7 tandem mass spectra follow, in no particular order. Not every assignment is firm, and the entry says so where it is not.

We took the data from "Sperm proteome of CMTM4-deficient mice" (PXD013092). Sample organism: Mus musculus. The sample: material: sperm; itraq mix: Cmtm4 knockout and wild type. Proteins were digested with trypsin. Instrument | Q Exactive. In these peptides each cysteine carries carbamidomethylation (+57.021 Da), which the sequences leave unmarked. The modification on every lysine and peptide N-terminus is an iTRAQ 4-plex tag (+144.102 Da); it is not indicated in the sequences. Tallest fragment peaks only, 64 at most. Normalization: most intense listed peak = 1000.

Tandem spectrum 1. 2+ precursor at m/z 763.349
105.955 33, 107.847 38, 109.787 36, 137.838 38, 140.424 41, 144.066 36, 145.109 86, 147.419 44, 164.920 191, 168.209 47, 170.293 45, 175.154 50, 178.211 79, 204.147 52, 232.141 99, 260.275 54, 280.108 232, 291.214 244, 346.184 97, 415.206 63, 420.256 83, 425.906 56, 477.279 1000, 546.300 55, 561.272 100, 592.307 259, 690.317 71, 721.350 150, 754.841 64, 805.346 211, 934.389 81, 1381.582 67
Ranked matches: {"SNSQEDEN(deam)GEK": 0.90}
PTMs: deamidation on N8 | Theoretical neutral mass: 1524.6783 Da | Share of listed intensity explained: 70%
Identified fragments:
105.955 33 [none], 107.847 38 [none], 109.787 36 [none], 137.838 38 [none], 140.424 41 [none], 144.066 36 [none], 145.109 86 [intact tag], 147.419 44 [none], 164.920 191 [none], 168.209 47 [none], 170.293 45 [none], 175.154 50 [none], 178.211 79 [none], 204.147 52 [a1], 232.141 99 [b1], 260.275 54 [none], 280.108 232 [none], 291.214 244 [y1], 346.184 97 [b2], 415.206 63 [b3-18], 420.256 83 [y2], 425.906 56 [none], 477.279 1000 [y3], 546.300 55 [none], 561.272 100 [b4], 592.307 259 [y4], 690.317 71 [b5], 721.350 150 [y5], 754.841 64 [parent-17(2+)], 805.346 211 [b6], 934.389 81 [b7], 1381.582 67 [none]

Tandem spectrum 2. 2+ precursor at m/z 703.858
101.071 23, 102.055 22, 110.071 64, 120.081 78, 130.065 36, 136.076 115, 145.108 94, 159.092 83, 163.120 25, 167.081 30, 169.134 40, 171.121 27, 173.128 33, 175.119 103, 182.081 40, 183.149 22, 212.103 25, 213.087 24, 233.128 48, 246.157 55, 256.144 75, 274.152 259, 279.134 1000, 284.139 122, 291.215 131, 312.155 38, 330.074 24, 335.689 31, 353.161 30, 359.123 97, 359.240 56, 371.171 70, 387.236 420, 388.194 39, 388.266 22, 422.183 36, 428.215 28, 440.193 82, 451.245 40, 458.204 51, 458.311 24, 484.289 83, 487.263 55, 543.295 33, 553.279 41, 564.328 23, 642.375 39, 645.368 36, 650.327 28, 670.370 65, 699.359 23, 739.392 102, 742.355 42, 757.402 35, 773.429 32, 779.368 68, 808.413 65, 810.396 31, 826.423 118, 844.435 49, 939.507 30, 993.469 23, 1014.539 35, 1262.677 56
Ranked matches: {"EIPWSSIGNPY": 0.99}
PTMs: only the fixed ones | Theoretical neutral mass: 1405.7000 Da | Share of listed intensity explained: 64% | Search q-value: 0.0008
Identified fragments:
101.071 23 [none], 102.055 22 [immonium E], 110.071 64 [none], 120.081 78 [none], 130.065 36 [none], 136.076 115 [immonium Y], 145.108 94 [intact tag], 159.092 83 [immonium W], 163.120 25 [none], 167.081 30 [none], 169.134 40 [none], 171.121 27 [none], 173.128 33 [none], 175.119 103 [none], 182.081 40 [y1], 183.149 22 [none], 212.103 25 [NP internal], 213.087 24 [none], 233.128 48 [none], 246.157 55 [a1], 256.144 75 [PW-28 internal], 274.152 259 [b1], 279.134 1000 [y2], 284.139 122 [PW internal], 291.215 131 [none], 312.155 38 [none], 330.074 24 [none], 335.689 31 [none], 353.161 30 [PWS-18 internal], 359.123 97 [none], 359.240 56 [a2], 371.171 70 [PWS internal], 387.236 420 [b2], 388.194 39 [none], 388.266 22 [none], 422.183 36 [none], 428.215 28 [none], 440.193 82 [none], 451.245 40 [none], 458.204 51 [PWSS internal], 458.311 24 [none], 484.289 83 [b3], 487.263 55 [none], 543.295 33 [none], 553.279 41 [none], 564.328 23 [none], 642.375 39 [a4], 645.368 36 [none], 650.327 28 [none], 670.370 65 [b4], 699.359 23 [none], 739.392 102 [b5-18], 742.355 42 [none], 757.402 35 [b5], 773.429 32 [none], 779.368 68 [none], 808.413 65 [none], 810.396 31 [none], 826.423 118 [b6-18], 844.435 49 [b6], 939.507 30 [b7-18], 993.469 23 [none], 1014.539 35 [b8], 1262.677 56 [none]

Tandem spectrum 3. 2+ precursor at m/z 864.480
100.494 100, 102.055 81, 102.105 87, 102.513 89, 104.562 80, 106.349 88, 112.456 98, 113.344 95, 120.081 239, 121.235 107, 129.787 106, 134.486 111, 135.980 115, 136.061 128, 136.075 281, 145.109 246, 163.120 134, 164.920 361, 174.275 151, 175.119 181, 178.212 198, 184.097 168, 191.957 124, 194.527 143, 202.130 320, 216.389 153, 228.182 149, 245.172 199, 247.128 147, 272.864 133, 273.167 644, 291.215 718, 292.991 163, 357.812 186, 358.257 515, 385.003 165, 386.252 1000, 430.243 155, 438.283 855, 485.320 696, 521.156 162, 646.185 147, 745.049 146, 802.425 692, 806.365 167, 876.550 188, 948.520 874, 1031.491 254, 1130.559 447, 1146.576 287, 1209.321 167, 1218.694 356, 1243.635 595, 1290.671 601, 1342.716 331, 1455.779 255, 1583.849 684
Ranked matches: {"GALVIVNDLGGDFK with a sodium ion in place of a proton (+21.982 Da); the site is not settled": 0.90}
Identified fragments:
100.494 100 [none], 102.055 81 [none], 102.105 87 [none], 102.513 89 [none], 104.562 80 [none], 106.349 88 [none], 112.456 98 [none], 113.344 95 [none], 120.081 239 [immonium F], 121.235 107 [none], 129.787 106 [none], 134.486 111 [none], 135.980 115 [none], 136.061 128 [none], 136.075 281 [none], 145.109 246 [intact tag], 163.120 134 [none], 164.920 361 [none], 174.275 151 [none], 175.119 181 [none], 178.212 198 [none], 184.097 168 [none], 191.957 124 [none], 194.527 143 [none], 202.130 320 [b1], 216.389 153 [none], 228.182 149 [none], 245.172 199 [a2], 247.128 147 [none], 272.864 133 [none], 273.167 644 [b2], 291.215 718 [y1], 292.991 163 [none], 357.812 186 [none], 358.257 515 [a3], 385.003 165 [none], 386.252 1000 [b3], 430.243 155 [none], 438.283 855 [y2], 485.320 696 [b4], 521.156 162 [none], 646.185 147 [none], 745.049 146 [none], 802.425 692 [y6], 806.365 167 [none], 876.550 188 [none], 948.520 874 [none], 1031.491 254 [y8], 1130.559 447 [y9], 1146.576 287 [none], 1209.321 167 [none], 1218.694 356 [none], 1243.635 595 [y10], 1290.671 601 [b12], 1342.716 331 [y11], 1455.779 255 [y12], 1583.849 684 [none]

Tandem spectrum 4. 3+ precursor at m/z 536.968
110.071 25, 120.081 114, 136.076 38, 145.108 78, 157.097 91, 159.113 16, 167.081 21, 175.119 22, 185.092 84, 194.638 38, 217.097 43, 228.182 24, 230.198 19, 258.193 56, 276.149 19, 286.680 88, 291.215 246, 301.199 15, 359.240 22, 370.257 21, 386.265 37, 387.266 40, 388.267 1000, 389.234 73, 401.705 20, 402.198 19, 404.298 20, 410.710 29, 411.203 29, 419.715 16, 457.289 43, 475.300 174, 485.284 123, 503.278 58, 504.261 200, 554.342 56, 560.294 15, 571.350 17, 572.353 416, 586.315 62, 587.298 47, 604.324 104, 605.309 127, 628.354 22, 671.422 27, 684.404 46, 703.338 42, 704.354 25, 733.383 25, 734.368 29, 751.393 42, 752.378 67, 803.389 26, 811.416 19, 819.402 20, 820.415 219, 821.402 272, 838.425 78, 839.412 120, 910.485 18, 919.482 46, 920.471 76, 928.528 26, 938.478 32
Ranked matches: {"IMN(deam)TFSVVPSPK": 0.70}
Identified fragments:
110.071 25 [none], 120.081 114 [immonium F], 136.076 38 [none], 145.108 78 [intact tag], 157.097 91 [PS-28 internal], 159.113 16 [none], 167.081 21 [PS-18 internal], 175.119 22 [none], 185.092 84 [PS internal], 194.638 38 [y2(2+)], 217.097 43 [none], 228.182 24 [none], 230.198 19 [a1], 258.193 56 [b1], 276.149 19 [none], 286.680 88 [y4(2+)], 291.215 246 [y1], 301.199 15 [none], 359.240 22 [none], 370.257 21 [y2-18], 386.265 37 [none], 387.266 40 [none], 388.267 1000 [y2], 389.234 73 [b2], 401.705 20 [none], 402.198 19 [none], 404.298 20 [none], 410.710 29 [none], 411.203 29 [none], 419.715 16 [none], 457.289 43 [y3-18], 475.300 174 [y3], 485.284 123 [none], 503.278 58 [none], 504.261 200 [b3], 554.342 56 [y4-18], 560.294 15 [none], 571.350 17 [none], 572.353 416 [y4], 586.315 62 [none], 587.298 47 [b4-18], 604.324 104 [none], 605.309 127 [b4], 628.354 22 [none], 671.422 27 [y5], 684.404 46 [none], 703.338 42 [none], 704.354 25 [none], 733.383 25 [none], 734.368 29 [b5-18], 751.393 42 [none], 752.378 67 [b5], 803.389 26 [none], 811.416 19 [a6], 819.402 20 [none], 820.415 219 [none], 821.402 272 [b6-18], 838.425 78 [none], 839.412 120 [b6], 910.485 18 [a7], 919.482 46 [none], 920.471 76 [b7-18], 928.528 26 [none], 938.478 32 [b7]

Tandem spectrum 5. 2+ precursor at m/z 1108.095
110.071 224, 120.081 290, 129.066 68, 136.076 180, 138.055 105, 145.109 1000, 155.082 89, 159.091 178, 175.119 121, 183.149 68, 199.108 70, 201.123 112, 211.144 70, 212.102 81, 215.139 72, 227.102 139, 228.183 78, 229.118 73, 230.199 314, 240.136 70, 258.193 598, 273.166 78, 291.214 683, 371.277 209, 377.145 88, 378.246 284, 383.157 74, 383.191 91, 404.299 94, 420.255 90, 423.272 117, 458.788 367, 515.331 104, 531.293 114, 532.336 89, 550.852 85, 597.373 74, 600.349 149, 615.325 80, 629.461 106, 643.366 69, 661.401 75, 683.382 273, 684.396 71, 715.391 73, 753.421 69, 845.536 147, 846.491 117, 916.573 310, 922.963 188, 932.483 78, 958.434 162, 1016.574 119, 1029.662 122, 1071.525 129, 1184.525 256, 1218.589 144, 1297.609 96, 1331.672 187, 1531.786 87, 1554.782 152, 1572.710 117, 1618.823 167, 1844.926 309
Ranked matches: {"ILPESSILFLCDLQEK with a sodium ion in place of a proton (+21.982 Da) (unlocalised)": 0.90}
Identified fragments:
110.071 224 [none], 120.081 290 [immonium F], 129.066 68 [none], 136.076 180 [none], 138.055 105 [none], 145.109 1000 [intact tag], 155.082 89 [none], 159.091 178 [none], 175.119 121 [none], 183.149 68 [none], 199.108 70 [none], 201.123 112 [none], 211.144 70 [none], 212.102 81 [none], 215.139 72 [none], 227.102 139 [none], 228.183 78 [none], 229.118 73 [none], 230.199 314 [a1], 240.136 70 [none], 258.193 598 [b1], 273.166 78 [none], 291.214 683 [y1], 371.277 209 [b2], 377.145 88 [none], 378.246 284 [none], 383.157 74 [none], 383.191 91 [none], 404.299 94 [none], 420.255 90 [y2], 423.272 117 [none], 458.788 367 [none], 515.331 104 [none], 531.293 114 [y3-17], 532.336 89 [none], 550.852 85 [none], 597.373 74 [b4], 600.349 149 [none], 615.325 80 [none], 629.461 106 [none], 643.366 69 [none], 661.401 75 [y4], 683.382 273 [none], 684.396 71 [b5], 715.391 73 [none], 753.421 69 [b6-18], 845.536 147 [none], 846.491 117 [none], 916.573 310 [none], 922.963 188 [y14(2+)], 932.483 78 [none], 958.434 162 [y6], 1016.574 119 [none], 1029.662 122 [none], 1071.525 129 [y7], 1184.525 256 [none], 1218.589 144 [y8], 1297.609 96 [none], 1331.672 187 [y9], 1531.786 87 [y11], 1554.782 152 [b12], 1572.710 117 [none], 1618.823 167 [y12], 1844.926 309 [y14]

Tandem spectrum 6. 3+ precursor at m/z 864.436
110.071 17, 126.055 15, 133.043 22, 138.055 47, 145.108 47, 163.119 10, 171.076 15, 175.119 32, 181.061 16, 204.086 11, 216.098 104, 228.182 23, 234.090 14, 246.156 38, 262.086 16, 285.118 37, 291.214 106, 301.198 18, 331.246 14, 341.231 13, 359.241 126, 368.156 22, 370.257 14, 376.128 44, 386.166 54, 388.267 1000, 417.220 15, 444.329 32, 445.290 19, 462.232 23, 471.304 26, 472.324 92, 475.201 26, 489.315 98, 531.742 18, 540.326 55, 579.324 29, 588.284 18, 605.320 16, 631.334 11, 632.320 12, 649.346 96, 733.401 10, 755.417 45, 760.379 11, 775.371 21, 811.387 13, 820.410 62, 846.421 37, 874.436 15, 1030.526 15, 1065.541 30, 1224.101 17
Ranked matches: no reliable match

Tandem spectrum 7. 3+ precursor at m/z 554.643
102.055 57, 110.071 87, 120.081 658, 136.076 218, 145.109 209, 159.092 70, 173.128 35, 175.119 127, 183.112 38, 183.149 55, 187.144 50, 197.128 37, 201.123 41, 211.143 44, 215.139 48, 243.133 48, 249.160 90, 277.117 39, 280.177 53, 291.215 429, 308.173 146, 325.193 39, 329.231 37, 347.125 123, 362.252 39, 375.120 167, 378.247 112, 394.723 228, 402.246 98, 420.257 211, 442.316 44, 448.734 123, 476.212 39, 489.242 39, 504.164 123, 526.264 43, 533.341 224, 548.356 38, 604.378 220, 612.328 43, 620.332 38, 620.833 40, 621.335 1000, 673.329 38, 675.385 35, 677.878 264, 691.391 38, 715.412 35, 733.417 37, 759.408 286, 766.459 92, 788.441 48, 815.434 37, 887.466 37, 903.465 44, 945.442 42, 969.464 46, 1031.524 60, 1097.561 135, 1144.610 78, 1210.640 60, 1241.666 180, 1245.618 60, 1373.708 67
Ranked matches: {"YLPLQDFAGISK plus a sodium ion in place of a proton (+21.982 Da), site not determined": 0.90}
Identified fragments:
102.055 57 [none], 110.071 87 [none], 120.081 658 [immonium F], 136.076 218 [immonium Y], 145.109 209 [intact tag], 159.092 70 [none], 173.128 35 [IS-28 internal], 175.119 127 [none], 183.112 38 [IS-18 internal], 183.149 55 [LP-28 internal], 187.144 50 [none], 197.128 37 [none], 201.123 41 [IS internal], 211.143 44 [LP internal], 215.139 48 [none], 243.133 48 [none], 249.160 90 [none], 277.117 39 [none], 280.177 53 [a1], 291.215 429 [y1], 308.173 146 [b1], 325.193 39 [none], 329.231 37 [none], 347.125 123 [none], 362.252 39 [none], 375.120 167 [none], 378.247 112 [y2], 394.723 228 [none], 402.246 98 [none], 420.257 211 [none], 442.316 44 [none], 448.734 123 [none], 476.212 39 [PLQD(na) internal], 489.242 39 [none], 504.164 123 [none], 526.264 43 [none], 533.341 224 [none], 548.356 38 [y4], 604.378 220 [none], 612.328 43 [y10-18(2+)], 620.332 38 [none], 620.833 40 [none], 621.335 1000 [y10(2+)], 673.329 38 [none], 675.385 35 [none], 677.878 264 [y11(2+)], 691.391 38 [none], 715.412 35 [none], 733.417 37 [none], 759.408 286 [none], 766.459 92 [y6], 788.441 48 [none], 815.434 37 [none], 887.466 37 [none], 903.465 44 [y7], 945.442 42 [none], 969.464 46 [none], 1031.524 60 [y8], 1097.561 135 [none], 1144.610 78 [y9], 1210.640 60 [none], 1241.666 180 [y10], 1245.618 60 [none], 1373.708 67 [none]